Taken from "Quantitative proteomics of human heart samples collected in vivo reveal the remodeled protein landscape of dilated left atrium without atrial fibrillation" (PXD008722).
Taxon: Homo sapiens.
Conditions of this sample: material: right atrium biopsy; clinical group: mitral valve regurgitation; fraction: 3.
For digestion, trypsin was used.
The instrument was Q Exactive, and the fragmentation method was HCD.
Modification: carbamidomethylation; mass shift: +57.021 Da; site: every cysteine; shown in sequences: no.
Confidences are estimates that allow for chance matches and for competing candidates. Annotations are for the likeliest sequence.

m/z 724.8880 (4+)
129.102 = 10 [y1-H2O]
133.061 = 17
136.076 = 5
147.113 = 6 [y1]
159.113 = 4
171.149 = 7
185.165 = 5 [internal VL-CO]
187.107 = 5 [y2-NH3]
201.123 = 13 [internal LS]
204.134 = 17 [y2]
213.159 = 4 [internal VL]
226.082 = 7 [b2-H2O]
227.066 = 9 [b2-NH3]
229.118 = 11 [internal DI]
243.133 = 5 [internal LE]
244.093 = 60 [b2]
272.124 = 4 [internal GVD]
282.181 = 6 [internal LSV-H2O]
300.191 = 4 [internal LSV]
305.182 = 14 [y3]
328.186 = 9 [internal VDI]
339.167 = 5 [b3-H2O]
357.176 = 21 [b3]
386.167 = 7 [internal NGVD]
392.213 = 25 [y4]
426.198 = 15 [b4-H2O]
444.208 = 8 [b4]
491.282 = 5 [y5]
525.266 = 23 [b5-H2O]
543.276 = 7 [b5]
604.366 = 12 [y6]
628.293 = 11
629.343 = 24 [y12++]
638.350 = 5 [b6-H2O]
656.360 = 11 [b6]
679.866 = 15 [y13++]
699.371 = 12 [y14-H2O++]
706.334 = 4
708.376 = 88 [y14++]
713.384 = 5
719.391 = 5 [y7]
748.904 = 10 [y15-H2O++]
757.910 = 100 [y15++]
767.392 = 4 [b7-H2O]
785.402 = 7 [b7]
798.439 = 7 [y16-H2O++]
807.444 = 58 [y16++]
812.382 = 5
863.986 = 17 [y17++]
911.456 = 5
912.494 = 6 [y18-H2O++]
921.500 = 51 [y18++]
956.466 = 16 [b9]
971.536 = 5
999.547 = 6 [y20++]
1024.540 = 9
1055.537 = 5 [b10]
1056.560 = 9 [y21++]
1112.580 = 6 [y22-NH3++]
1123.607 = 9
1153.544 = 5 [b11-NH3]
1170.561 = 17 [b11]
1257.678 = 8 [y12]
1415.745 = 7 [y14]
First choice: DQLSVLENGVDIVVGTPGRLDDLVSTGK
How sure: firm
Lower-ranked matches: none close
Mods: none
Calculated monoisotopic mass: 2895.5189 Da
Share of listed intensity explained: 90%
Cleavages seen: 22 of 27
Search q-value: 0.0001
Species: Homo sapiens
Observed mass: 2895.523 Da
Residues the ladder does not order: D1-Q2, P17-D21